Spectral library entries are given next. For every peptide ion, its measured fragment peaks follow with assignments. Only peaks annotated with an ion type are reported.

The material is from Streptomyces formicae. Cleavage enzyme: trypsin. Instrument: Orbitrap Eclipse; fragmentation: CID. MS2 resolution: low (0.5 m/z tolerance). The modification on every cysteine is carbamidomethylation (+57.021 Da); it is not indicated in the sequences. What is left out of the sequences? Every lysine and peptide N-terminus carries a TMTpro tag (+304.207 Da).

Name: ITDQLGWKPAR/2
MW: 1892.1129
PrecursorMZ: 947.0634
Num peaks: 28
343.2 20 y3
390.3 9 a1
418.3 18 b1
519.3 6 b2
630.4 36 y8++
634.4 65 b3
687.8 7 y9++
762.4 17 b4
775.4 21 y4
776.0 20 b8++
858.4 8 b5-NH3
875.5 28 b5
932.5 9 b6
938.0 14 prec-H2O++
961.7 11 y5
1018.6 53 y6
1090.7 6 a7
1118.7 9 b7
1131.7 12 y7
1242.8 11 y8-NH3
1259.8 100 y8
1260.7 19 y8 iso1
1374.8 13 y9
1375.8 5 y9 iso1
1475.8 73 y10
1550.9 29 b8
1551.9 6 b8 iso1
1718.9 11 b10
Match probability: 0.99